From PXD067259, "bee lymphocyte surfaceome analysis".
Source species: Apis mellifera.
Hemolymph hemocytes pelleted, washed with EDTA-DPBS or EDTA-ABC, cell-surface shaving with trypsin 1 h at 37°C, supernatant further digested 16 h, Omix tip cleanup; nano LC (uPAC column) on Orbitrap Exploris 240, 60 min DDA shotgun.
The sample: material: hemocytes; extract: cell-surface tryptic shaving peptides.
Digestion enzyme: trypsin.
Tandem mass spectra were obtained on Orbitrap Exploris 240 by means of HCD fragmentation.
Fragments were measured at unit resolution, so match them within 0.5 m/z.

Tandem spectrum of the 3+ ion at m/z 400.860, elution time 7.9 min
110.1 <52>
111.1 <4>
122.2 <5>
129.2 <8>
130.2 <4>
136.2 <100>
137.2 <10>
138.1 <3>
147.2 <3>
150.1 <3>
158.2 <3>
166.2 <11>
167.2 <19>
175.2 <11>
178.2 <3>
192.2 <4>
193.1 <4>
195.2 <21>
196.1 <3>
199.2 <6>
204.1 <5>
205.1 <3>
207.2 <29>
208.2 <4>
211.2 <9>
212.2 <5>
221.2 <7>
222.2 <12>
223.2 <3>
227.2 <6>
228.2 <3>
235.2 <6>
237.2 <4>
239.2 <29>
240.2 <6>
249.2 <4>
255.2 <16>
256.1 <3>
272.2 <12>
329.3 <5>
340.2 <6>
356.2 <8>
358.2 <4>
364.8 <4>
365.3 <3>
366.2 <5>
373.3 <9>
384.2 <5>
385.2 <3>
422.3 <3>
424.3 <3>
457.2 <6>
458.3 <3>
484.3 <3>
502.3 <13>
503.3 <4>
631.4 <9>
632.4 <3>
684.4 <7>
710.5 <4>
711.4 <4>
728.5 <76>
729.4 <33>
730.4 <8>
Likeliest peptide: AYTHPEETPR
Confidence in the match: 0.99
Calculated monoisotopic mass: 1199.5571 Da
Matched intensity: 57%
Bond coverage: 7 of 9
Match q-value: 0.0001
Protein match: Reticulocalbin-3 (LOC410216, A0A7M7R7I1)
Residues: 194-203
Protein's organism: Apis mellifera
Observed mass: 1199.558 Da
Identified fragments: 136.2 is Imm-Y, 728.5 is y6+, 110.1 is Imm-H, 729.4 is y6+ isotope, 207.2 is a2+, 255.2 is y2-NH3+, 502.3 is y4+, 272.2 is y2+, 175.2 is y1+, 631.4 is y5+, 373.3 is y3+, 235.2 is b2+, 503.3 is y4+ isotope, 364.8 is y6++, 632.4 is y5+ isotope, 158.2 is y1-NH3+